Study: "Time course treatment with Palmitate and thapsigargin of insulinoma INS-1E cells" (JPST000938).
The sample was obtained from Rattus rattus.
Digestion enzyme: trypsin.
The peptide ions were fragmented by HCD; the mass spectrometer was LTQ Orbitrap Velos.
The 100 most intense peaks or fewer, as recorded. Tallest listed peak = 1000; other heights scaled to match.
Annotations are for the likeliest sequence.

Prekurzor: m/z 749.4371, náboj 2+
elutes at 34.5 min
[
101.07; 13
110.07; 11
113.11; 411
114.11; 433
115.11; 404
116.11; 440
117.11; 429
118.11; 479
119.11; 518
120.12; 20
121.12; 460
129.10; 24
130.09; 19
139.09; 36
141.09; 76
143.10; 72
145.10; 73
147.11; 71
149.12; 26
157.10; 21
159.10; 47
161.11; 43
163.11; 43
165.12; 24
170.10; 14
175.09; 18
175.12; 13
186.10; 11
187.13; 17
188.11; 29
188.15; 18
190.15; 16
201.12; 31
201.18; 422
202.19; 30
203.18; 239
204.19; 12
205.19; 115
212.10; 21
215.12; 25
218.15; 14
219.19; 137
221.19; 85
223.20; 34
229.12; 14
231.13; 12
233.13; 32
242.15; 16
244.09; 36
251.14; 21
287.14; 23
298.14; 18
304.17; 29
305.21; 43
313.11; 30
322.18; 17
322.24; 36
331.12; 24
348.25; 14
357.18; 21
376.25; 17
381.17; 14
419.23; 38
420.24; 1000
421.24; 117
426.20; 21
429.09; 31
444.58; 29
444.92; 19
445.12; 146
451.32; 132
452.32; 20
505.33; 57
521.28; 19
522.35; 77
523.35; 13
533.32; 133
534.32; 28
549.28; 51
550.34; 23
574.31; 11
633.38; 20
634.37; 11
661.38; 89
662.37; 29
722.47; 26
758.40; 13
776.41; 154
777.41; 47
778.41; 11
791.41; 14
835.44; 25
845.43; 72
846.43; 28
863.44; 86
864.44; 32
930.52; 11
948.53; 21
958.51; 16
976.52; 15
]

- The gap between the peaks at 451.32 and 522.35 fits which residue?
  The distance between the peaks is 71.03, which fits the residue mass of alanine (A), 71.04.

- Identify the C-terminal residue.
  Lysine, symbol K.

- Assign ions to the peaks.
  451.32: y1, 522.35: y2, 722.47: y4, 420.24: b1, 533.32: b2, 661.38: b3, 776.41: b4, 863.44: b5, 976.52: b6, 948.53: y6-NH3, 758.40: b4-H2O, 845.43: b5-H2O, 958.51: b6-H2O, 505.33: a2, 633.38: a3, 835.44: a5, 201.12: internal SI, 242.15: internal IQ, 244.09: internal QD, 313.11: internal QDS-H2O, 331.12: internal QDS, 357.18: internal IQD, 101.07: imm Q, 305.21: cleaved tag, 113.11: reporter ion, 114.11: reporter ion, 115.11: reporter ion, 116.11: reporter ion, 117.11: reporter ion, 118.11: reporter ion, 119.11: reporter ion, 120.12: reporter ion, 121.12: reporter ion, 421.24: b1+i, 452.32: y1+i, 523.35: y2+i, 534.32: b2+i, 662.37: b3+i, 777.41: b4+i, 778.41: b4+2i, 846.43: b5-H2O+i, 864.44: b5+i

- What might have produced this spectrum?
  (+304.21)-DIQDSIAK(+304.21)
Confidence in the match: 0.99
Could also be: none found

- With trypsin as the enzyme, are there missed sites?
  Zero.